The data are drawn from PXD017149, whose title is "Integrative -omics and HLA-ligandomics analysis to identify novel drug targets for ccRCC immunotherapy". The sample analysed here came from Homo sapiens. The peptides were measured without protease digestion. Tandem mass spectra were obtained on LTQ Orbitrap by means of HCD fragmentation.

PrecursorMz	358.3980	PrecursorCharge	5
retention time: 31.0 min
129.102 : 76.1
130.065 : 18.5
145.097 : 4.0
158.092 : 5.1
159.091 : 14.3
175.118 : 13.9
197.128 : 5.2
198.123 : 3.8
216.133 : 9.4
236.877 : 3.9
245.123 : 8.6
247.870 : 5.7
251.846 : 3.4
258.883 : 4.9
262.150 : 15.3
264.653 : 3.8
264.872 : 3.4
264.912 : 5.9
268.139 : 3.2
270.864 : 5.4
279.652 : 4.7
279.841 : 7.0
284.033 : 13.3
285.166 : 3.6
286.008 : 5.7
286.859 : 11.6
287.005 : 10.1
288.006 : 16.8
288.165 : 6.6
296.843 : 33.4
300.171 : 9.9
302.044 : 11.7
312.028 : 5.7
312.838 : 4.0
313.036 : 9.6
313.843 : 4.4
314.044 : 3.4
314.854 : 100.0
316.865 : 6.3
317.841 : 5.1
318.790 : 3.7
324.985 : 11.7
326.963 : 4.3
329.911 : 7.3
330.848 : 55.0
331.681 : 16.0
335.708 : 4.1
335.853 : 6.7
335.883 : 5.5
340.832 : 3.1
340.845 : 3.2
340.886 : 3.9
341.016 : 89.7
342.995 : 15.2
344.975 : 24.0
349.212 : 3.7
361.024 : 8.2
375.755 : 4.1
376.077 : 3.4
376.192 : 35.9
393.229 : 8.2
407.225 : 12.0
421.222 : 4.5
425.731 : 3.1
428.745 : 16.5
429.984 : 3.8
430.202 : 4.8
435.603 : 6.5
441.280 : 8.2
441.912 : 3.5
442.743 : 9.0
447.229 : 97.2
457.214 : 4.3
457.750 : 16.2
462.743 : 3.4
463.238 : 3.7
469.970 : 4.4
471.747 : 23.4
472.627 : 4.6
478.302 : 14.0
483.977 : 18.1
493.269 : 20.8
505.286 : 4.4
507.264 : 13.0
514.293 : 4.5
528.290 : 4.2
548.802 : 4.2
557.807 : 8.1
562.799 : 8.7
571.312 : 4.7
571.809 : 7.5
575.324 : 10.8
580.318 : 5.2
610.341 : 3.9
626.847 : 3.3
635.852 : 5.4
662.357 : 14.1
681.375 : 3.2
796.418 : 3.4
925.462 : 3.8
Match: ATNRRVWELSKANSR 99%
Chemical formula: C75H126N28O23
Monoisotopic mass: 1786.9551 Da
Precursor mass error: -0.8 ppm
Bonds covered: 9 of 14
Source protein: Antithrombin-III (SERPINC1, P01008)
Observed mass: 1786.954 Da
Residues the ladder does not order: A1-R5, V6-W7
Ions assigned:
- 145.097: a2
- 158.092: y1-NH3
- 159.091: W immonium
- 175.118: y1
- 245.123: y2-NH3
- 262.150: y2
- 279.652: y5-NH3++
- 288.165: y5++
- 300.171: b5++
- 331.681: y6++
- 376.192: y3
- 430.202: y4-NH3
- 442.743: b7++
- 447.229: y4
- 507.264: b8++
- 575.324: y5
- 662.357: y6
- 681.375: b6-NH3